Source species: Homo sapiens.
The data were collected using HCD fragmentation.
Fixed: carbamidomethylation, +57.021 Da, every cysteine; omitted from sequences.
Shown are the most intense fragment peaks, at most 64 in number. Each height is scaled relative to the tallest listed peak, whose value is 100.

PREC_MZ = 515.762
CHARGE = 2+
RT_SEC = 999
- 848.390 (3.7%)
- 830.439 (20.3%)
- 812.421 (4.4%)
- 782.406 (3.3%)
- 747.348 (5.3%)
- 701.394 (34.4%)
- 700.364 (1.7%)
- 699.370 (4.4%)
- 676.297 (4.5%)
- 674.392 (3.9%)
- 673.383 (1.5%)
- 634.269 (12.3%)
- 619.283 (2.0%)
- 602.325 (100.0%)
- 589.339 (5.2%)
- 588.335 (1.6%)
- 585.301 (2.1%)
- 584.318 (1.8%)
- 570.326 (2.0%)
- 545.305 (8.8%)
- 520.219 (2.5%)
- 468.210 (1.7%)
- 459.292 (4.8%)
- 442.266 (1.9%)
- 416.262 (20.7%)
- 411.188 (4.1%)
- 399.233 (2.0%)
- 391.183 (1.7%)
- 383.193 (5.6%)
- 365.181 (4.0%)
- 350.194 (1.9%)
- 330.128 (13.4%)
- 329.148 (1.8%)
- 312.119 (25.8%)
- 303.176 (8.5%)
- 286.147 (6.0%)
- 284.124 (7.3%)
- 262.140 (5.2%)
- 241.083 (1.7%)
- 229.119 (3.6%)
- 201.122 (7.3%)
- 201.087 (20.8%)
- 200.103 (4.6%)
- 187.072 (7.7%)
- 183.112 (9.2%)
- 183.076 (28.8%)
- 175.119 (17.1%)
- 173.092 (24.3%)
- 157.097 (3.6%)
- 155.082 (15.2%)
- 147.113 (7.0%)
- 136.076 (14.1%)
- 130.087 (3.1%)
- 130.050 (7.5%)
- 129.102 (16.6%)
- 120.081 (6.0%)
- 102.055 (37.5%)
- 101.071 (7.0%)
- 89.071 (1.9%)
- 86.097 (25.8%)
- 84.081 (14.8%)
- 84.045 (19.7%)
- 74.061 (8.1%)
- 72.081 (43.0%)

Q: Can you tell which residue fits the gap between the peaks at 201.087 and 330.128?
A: The residue matching the gap of 129.041 is glutamate (E), residue mass 129.043.

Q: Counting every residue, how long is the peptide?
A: The peptide has 9 residues.

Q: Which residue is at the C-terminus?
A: Residue: arginine (R).

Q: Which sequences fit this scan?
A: EAEVGELQR
Est. probability: 0.99

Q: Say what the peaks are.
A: y5 602.325 | imm. V 72.081 | a1 102.055 | y6 701.394 | b2-H2O 183.076 | b3-H2O 312.119 | imm. L/I 86.097 | a2 173.092 | b2 201.087 | y3 416.262 | y7 830.439 | imm. E-H2O 84.045 | y1 175.119 | int. VG-CO 129.102 | b3 330.128 | y4 545.305 | y2 303.176 | int. GE 187.072 | int. EV-CO 201.122 | imm. Q 101.071 | y7-H2O 812.421 | b4-H2O 411.188 | int. EV 229.119 | int. VG 157.097 | y5-NH3 585.301 | y3-NH3 399.233 | y5-H2O 584.318 | b5-H2O 468.210
Probably co-isolated: KLEAQETLNEEDK, charge 3, m/z 516.26; its peaks: y1 147.113 | y2 262.140 | y3 391.183 | b4 442.266 | b5 570.326 | y5 634.269 | b6 699.370 | y6 747.348